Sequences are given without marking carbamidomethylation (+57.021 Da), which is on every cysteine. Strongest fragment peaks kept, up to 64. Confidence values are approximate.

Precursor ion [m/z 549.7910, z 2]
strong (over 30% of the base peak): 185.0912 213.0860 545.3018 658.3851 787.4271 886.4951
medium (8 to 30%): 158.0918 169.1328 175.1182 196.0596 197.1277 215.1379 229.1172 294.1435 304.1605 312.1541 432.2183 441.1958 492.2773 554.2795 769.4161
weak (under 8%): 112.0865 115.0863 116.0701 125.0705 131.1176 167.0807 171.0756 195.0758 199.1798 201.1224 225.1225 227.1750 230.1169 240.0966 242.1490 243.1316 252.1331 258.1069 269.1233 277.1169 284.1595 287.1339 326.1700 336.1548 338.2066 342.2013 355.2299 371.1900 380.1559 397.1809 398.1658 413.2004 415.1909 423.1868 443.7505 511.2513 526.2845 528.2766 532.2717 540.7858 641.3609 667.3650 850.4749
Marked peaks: 175.1182 y1 +R, 304.1605 y2 +E, 432.2183 y3 +Q, 545.3018 y4 +L, 658.3851 y5 +I, 787.4271 y6 +E, 886.4951 y7 +V, 443.7505 y7 2+, 492.2773 y8 2+ +P, 213.0860 b2 +DP, 312.1541 b3 +V, 441.1958 b4 +E, 554.2795 b5 +I, 667.3650 b6 +L, 158.0918 y1-NH3, 287.1339 y2-NH3, 415.1909 y3-NH3, 528.2766 y4-NH3, 641.3609 y5-NH3, 769.4161 y6-H2O, 195.0758 b2-H2O, 294.1435 b3-H2O, 423.1868 b4-H2O, 185.0912 a2, 284.1595 a3, 413.2004 a4, 526.2845 a5, 540.7858 precursor-H2O 2+, 169.1328 internal PV-CO, 197.1277 internal PV, 199.1798 internal IL-CO, 201.1224 internal VE-CO, 215.1379 internal EI-CO, 225.1225 internal EI-H2O, 227.1750 internal IL, 229.1172 internal VE, 240.0966 internal QE-H2O, 242.1490 internal LQ, 243.1316 internal EI, 258.1069 internal QE, 326.1700 internal PVE, 342.2013 internal VEI, 355.2299 internal ILQ, 371.1900 internal LQE, 112.0865 imm(R-NH3)
What it could be: {"DPVEILQER": 0.99}
Modified residues: none
Molecular formula: C47H79N13O17
Bonds covered: 8 of 8
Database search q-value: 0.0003
Measured neutral mass: 1097.567 Da
Peptide ends: one end was not made by the enzyme

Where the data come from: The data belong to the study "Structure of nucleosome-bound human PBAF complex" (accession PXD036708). The sample originates from Homo sapiens. Conditions of this sample: strain: Expi293F; material: purified recombinant PBAF complex bound to acetylated nucleosome; treatment: DSS cross-linking with ADP-BeF3. Proteolysis: trypsin. The instrument in this experiment was Q Exactive; ions were fragmented by HCD.